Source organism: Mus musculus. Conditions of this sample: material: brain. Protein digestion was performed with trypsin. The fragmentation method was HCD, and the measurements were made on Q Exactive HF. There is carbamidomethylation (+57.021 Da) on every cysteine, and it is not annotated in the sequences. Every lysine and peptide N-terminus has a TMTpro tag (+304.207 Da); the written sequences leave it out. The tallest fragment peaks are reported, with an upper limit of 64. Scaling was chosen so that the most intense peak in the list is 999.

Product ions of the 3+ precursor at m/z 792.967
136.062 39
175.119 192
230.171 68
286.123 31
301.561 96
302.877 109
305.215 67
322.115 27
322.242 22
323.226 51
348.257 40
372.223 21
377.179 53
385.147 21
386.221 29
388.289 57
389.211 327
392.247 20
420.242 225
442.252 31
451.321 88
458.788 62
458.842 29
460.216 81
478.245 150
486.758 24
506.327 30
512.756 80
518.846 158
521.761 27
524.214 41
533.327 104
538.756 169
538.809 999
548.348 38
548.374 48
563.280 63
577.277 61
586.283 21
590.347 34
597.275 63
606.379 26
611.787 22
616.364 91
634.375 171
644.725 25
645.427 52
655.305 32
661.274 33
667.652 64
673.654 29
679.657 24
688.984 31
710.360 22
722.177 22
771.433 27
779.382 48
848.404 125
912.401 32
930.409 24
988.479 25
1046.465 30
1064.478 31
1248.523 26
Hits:
- DLTHS[+79.9663]DSES[+79.9663]S[+79.9663]LHM[+15.9949]SDR (prob. 60%)
- DLTHS[+79.9663]DS[+79.9663]ES[+79.9663]SLHM[+15.9949]SDR (prob. 15%)
- DLTHS[+79.9663]DS[+79.9663]ESS[+79.9663]LHM[+15.9949]SDR (prob. 15%)
Protein: Stromal interaction molecule 1 (Stim1, P70302)
What each peak is (top candidate):
ion	m/z
y1	175.119
y3	377.179
y4	524.214
y5	661.274
b1	420.242
b2	533.327
b3	634.375
b4	771.433
b4^2	386.221
y4-CH4SO	460.216
y5-CH4SO	597.275
y6-CH4SO	710.360
b3-H2O	616.364
b6-H3PO4^2	478.245
b7-H3PO4^2	521.761
b8-H3PO4^2	586.283
a1	392.247
a3	606.379
tag ion	305.215